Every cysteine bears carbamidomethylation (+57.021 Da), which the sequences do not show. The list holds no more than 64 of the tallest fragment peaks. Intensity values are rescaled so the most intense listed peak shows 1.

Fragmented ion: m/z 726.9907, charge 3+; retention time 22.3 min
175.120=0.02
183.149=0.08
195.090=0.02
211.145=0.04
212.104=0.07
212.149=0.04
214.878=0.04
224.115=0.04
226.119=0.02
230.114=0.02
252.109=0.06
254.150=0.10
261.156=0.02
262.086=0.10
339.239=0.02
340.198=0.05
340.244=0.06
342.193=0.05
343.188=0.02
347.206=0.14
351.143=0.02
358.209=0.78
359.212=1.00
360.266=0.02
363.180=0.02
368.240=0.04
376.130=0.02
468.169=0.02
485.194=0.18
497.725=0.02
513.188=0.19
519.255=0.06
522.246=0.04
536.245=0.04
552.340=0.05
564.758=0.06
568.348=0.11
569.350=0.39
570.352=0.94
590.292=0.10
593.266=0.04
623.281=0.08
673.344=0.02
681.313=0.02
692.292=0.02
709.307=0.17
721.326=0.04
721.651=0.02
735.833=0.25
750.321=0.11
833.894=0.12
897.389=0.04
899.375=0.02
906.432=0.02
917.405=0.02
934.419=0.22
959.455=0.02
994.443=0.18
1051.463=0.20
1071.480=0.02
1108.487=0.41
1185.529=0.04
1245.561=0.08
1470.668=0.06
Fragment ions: 175.120 (y1); 347.206 (y3); 519.255 (y5); 590.292 (y6); 750.321 (y7); 897.389 (y8); 994.443 (y9); 497.725 (y9++); 1051.463 (y10); 1108.487 (y11); 1245.561 (y12); 623.281 (y12++); 1470.668 (y14); 735.833 (y14++); 833.894 (y16++); 959.455 (y18++); 262.086 (b2); 376.130 (b3); 513.188 (b4); 709.307 (b6); 934.419 (b8); 1071.480 (b9); 536.245 (b9++); 564.758 (b10++); 1185.529 (b11); 593.266 (b11++); 692.292 (b6-NH3); 917.405 (b8-NH3); 485.194 (a4); 681.313 (a6); 906.432 (a8); 721.326 (precursor-NH3+++); 212.104 (int GGP); 252.109 (int HGG); 363.180 (int PQH)
Likeliest peptide: TCNHPVPQHGGPFCAGDATR [0.99]
Formula: C90H135N31O29S2
Theoretical neutral mass: 2177.9483 Da
Error: +0.9 ppm
Explained intensity: 44%
Bond coverage: 14 of 19
Observed mass: 2177.950 Da
Order not shown by the fragments: T1-C2, P5-V6, P7-Q8, G16-D17, A18-T19

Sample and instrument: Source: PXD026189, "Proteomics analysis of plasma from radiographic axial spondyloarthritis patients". The sample under study is from Homo sapiens. Conditions of this sample: material: depleted plasma; treatment: adalimumab; clinical group: axial spondyloarthritis, non-responder. Enzyme: trypsin. Analysis was carried out on Q Exactive HF.